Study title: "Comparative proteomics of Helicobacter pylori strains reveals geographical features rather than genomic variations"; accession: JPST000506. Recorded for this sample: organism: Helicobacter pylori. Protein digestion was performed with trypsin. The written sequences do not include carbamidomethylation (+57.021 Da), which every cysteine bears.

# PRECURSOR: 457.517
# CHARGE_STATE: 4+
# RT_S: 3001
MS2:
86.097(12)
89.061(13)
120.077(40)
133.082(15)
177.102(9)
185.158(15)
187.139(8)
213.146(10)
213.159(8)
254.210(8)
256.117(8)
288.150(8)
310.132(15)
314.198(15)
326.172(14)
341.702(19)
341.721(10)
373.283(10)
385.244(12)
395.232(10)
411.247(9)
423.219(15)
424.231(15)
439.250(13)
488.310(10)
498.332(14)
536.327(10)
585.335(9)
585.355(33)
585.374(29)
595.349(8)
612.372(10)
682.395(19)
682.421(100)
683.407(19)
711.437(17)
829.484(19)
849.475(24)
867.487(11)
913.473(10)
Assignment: VITLANVSSLFPPDLIK
Posterior probability: 99%
PTMs: none
Formula: C86H143N19O24
Monoisotopic mass: 1826.0553 Da
Explained intensity: 55%
Bond coverage: 10 of 16
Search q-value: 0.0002
Source protein: Lon protease (lon, P55995)
Protein positions: 136-152
Protein's organism: Helicobacter pylori
Neutral mass: 1826.039 Da
Residues whose order the peaks leave open: V1-I2, L4-A5, S8-L10, L15-K17
Assigned peaks:
ion	m/z
imm. L/I	86.097
a2	185.158
y3++	187.139
b2	213.159
int. SSL	288.150
b3	314.198
int. PDL	326.172
y6++	341.702
y3	373.283
int. PPDL	423.219
int. PDLI	439.250
y4	488.310
b5	498.332
y5	585.355
b6-NH3	595.349
b6	612.372
y6	682.421
b7	711.437
y7	829.484
b9-H2O	867.487